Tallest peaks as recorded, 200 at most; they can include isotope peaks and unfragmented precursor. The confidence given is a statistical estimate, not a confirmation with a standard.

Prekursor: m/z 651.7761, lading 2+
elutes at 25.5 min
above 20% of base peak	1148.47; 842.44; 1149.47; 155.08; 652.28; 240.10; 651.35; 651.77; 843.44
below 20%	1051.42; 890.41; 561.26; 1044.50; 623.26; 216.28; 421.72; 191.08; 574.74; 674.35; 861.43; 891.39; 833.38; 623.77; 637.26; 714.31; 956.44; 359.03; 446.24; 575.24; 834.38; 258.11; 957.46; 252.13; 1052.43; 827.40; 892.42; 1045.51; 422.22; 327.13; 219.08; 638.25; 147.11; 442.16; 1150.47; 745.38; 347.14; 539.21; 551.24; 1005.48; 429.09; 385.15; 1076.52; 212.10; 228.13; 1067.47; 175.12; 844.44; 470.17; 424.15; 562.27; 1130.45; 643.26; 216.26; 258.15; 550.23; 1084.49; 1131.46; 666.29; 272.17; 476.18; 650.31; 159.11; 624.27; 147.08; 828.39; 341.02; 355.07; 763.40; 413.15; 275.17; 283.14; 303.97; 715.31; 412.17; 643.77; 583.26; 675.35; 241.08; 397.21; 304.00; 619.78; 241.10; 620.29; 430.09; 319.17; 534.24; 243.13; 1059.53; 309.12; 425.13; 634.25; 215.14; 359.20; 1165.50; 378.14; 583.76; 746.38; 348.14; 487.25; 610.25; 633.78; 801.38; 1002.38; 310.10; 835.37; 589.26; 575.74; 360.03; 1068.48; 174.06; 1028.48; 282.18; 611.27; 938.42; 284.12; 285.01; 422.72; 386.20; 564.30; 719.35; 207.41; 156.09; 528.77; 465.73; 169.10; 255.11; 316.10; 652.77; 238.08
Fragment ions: no ion series assigned
Candidates, best first: not identified
Precursor neutral mass: 1301.538 Da

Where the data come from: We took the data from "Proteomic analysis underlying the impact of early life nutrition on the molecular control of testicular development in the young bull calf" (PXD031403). Species of origin: Bos taurus. Cleaved with trypsin. Instrument used: Q Exactive. Fragmentation used: HCD.